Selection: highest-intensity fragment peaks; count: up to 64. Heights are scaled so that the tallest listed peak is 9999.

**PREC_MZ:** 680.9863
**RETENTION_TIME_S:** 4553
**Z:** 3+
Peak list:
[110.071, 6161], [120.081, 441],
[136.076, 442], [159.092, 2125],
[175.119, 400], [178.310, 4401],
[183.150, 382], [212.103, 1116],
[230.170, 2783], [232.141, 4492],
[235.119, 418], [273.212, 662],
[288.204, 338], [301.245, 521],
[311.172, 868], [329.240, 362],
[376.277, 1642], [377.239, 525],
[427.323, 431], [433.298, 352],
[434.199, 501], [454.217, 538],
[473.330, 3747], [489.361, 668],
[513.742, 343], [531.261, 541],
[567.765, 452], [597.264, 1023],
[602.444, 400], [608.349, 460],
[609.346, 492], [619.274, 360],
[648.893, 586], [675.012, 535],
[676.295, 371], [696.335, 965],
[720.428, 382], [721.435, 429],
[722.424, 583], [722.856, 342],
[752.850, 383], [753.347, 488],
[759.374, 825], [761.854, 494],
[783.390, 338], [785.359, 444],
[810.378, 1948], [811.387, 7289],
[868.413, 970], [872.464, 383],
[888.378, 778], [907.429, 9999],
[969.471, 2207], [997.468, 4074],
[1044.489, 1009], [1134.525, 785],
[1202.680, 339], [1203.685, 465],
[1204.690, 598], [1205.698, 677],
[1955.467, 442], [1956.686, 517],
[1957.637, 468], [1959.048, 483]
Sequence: [+229.1629]-FTSDMWHPNVYSDGR, near certain, 99%
Monoisotopic mass: 2039.9363 Da
Precursor error: +0.4 ppm
Share of listed intensity explained: 66%
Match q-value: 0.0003
Measured neutral mass: 2039.937 Da
Residues the ladder does not order: T2-M5, S12-D13
Labelled peaks:
* 175.12 = y1 +R
* 232.14 = y2 +G
* 434.20 = y4 +SD
* 597.26 = y5 +Y
* 696.34 = y6 +V
* 810.38 = y7 +N
* 907.43 = y8 +P
* 454.22 = y8^2+
* 1044.49 = y9 +H
* 377.24 = b1 +[+229.1629]-F
* 811.39 = b5
* 997.47 = b6 +W
* 1134.53 = b7 +H
* 567.77 = b7^2+
* 722.86 = b10^2+ +PNV
* 513.74 = y9-H2O^2+
* 783.39 = a5
* 969.47 = a6
* 212.10 = int. PN
* 235.12 = int. HP
* 311.17 = int. PNV
* 676.30 = int. PNVYSD
* 110.07 = imm. H
* 120.08 = imm. F
* 136.08 = imm. Y
* 159.09 = imm. W
* 230.17 = intact tag
Another precursor seems to contribute: [+229.1629]-DEGIDLLK[+229.1629], charge 2, m/z 680.91; its peaks: y1 376.28, y2 489.36, b3 531.26, y3 602.44, b5 759.37, b6 872.46

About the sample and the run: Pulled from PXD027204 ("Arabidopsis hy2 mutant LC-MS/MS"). Sampled organism(s): Arabidopsis thaliana. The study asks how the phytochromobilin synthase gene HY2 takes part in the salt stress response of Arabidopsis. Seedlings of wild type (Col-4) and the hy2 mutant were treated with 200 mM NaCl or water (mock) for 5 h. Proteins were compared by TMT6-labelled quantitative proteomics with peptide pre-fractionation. The sample: strain: Col-4; material: seedlings; genotype: wild type; medium: half-strength Murashige and Skoog, 1% sucrose, agar; fraction: 5. Cleaved with trypsin. Mass spectrometer Orbitrap Fusion Lumos, fragmentation HCD.